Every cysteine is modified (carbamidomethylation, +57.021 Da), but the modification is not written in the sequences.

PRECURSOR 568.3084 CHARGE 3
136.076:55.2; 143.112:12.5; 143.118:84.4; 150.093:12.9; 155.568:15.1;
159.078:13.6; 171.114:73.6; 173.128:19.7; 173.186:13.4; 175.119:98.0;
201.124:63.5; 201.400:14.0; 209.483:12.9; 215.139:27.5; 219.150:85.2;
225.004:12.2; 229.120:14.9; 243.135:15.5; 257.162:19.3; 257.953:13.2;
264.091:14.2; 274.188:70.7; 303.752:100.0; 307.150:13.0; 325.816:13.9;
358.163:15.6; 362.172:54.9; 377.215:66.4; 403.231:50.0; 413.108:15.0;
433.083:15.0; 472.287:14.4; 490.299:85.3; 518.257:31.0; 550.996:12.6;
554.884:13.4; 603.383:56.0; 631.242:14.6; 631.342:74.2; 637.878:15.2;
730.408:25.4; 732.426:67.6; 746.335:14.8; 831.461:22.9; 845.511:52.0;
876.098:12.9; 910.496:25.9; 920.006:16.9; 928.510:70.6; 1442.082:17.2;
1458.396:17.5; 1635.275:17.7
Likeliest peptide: GTGTNENALIEILTTR (confidence 90%)
Modified residues: none
Theoretical neutral mass: 1701.8897 Da
Matched intensity: 25%
Bond coverage: 7 of 15
Stretches of unproven order: G1-T2, G3-L9
Fragment assignments: 175.12 (y1); 490.30 (y4); 732.43 (y6); 377.22 (y3); 603.38 (y5); 845.51 (y7); 472.29 (y4-H2O); 159.08 (b2)
Further peaks fit a co-eluting peptide: AVFVDLEPTVIDEVR (3+, m/z 567.97): 171.11 (b2); 274.19 (y2); 403.23 (y3); 518.26 (y4); 631.34 (y5); 730.41 (y6); 831.46 (y7); 928.51 (y8)

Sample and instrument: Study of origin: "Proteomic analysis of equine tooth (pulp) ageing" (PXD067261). Derived from Equus caballus. Protein cleavage by trypsin. Data acquired on Q Exactive HF.